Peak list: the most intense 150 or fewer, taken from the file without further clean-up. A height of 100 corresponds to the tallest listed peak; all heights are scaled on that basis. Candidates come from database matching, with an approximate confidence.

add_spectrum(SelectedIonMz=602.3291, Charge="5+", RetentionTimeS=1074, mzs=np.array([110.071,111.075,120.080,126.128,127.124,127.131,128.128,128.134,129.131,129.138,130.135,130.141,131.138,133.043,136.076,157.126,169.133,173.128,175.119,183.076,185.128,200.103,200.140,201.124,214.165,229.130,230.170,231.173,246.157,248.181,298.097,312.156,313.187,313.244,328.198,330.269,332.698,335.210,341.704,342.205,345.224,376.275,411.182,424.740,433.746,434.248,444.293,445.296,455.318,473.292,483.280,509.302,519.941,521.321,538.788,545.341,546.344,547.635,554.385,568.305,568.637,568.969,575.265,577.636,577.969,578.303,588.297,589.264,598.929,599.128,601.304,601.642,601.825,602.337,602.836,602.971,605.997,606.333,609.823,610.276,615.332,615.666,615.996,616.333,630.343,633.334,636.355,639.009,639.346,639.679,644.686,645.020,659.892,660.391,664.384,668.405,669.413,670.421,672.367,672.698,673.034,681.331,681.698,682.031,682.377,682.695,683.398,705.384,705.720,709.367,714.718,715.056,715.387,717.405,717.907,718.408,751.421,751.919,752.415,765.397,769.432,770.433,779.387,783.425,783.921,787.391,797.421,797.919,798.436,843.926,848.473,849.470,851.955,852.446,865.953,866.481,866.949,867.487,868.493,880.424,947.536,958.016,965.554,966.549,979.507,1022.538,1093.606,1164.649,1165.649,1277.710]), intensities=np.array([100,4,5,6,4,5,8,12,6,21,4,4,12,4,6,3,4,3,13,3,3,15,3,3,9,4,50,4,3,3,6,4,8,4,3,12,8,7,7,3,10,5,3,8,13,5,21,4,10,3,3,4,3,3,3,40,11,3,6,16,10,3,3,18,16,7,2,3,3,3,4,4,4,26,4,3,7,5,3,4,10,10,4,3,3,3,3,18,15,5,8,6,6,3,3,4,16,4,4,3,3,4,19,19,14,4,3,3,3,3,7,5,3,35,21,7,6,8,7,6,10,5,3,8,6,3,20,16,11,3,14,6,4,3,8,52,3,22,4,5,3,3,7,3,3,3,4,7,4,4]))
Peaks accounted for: 175.119 (y1 +R); 246.157 (y2 +A); 345.224 (y3 +V); 444.293 (y4 +V); 545.341 (y5 +T); 341.704 (y6 2+ +H); 769.432 (y7 +S); 866.481 (y8 +P); 433.746 (y8 2+); 965.554 (y9 +V); 483.280 (y9 2+); 1093.606 (y10 +Q); 1164.649 (y11 +A); 455.318 (b2 +K[+229.1629]P); 554.385 (b3 +V); 669.413 (b4 +D); 335.210 (b4 2+); 659.892 (b7 2+ +EYK[+229.1629]); 717.405 (b8 2+ +D); 797.421 (b9 2+ +C[+57.0215]); 865.953 (b10 2+ +H); 577.636 (b10 3+); 615.332 (b11 3+ +L); 958.016 (b12 2+ +A); 639.009 (b12 3+); 681.698 (b13 3+ +Q); 714.718 (b14 3+ +V); 229.130 (y2-NH3); 328.198 (y3-NH3); 664.384 (y6-H2O); 332.698 (y6-H2O 2+); 751.421 (y7-H2O); 848.473 (y8-H2O); 424.740 (y8-H2O 2+); 947.536 (y9-H2O); 330.269 (a1); 598.929 (parent-NH3 5+); 173.128 (TV-CO internal); 185.128 (LA internal); 200.103 (AQ internal); 201.124 (TV internal); 298.097 (C[+57.0215]H internal); 312.156 (PVD internal); 313.187 (LAQ internal); 411.182 (C[+57.0215]HL internal); 445.296 (K[+229.1629]D-CO internal); 473.292 (K[+229.1629]D internal); 636.355 (YK[+229.1629]D internal); 765.397 (DEYK[+229.1629] internal); 110.071 (imm(H)); 133.043 (imm(C(cam))); 136.076 (imm(Y)); 230.170 (tag ion); 126.128 (reporter); 127.124 (reporter); 127.131 (reporter); 128.128 (reporter); 128.134 (reporter); 129.131 (reporter); 129.138 (reporter); 130.135 (reporter); 130.141 (reporter); 131.138 (reporter); 111.075 (imm(H) isotope); 231.173 (tag ion isotope); 342.205 (y6 2+ isotope); 434.248 (y8 2+ isotope); 546.344 (y5 isotope); 577.969 (b10 3+ isotope); 578.303 (b10 3+ 2nd isotope); 599.128 (parent-NH3 5+ isotope); 615.666 (b11 3+ isotope); 615.996 (b11 3+ 2nd isotope); 616.333 (b11 3+ 3rd isotope); 639.346 (b12 3+ isotope); 639.679 (b12 3+ 2nd isotope); 660.391 (b7 2+ isotope); 670.421 (b4 isotope); 682.031 (b13 3+ isotope); 715.056 (b14 3+ isotope); 715.387 (b14 3+ 2nd isotope); 717.907 (b8 2+ isotope); 718.408 (b8 2+ 2nd isotope); 770.433 (y7 isotope); 797.919 (b9 2+ isotope); 849.470 (y8-H2O isotope); 867.487 (y8 isotope); 868.493 (y8 2nd isotope); 966.549 (y9 isotope); 1165.649 (y11 isotope)
Interpretation: K[+229.1629]PVDEYK[+229.1629]DC[+57.0215]HLAQVPSHTVVAR
P(correct): 0.75
Also possible: [+229.1629]-KPVDEYK[+229.1629]DC[+57.0215]HLAQVPSHTVVAR, 0.25
Protein match: Serotransferrin (TF, P02787); Species: Homo sapiens

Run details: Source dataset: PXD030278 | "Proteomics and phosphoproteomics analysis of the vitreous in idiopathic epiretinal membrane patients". Species of origin: Homo sapiens. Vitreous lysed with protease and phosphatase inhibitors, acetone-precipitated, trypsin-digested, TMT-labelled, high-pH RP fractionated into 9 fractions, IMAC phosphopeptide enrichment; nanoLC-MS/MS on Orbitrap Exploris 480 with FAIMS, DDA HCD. Sample details: material: vitreous humor. Cleaved with trypsin. Run on Orbitrap Exploris 480, fragmented with HCD.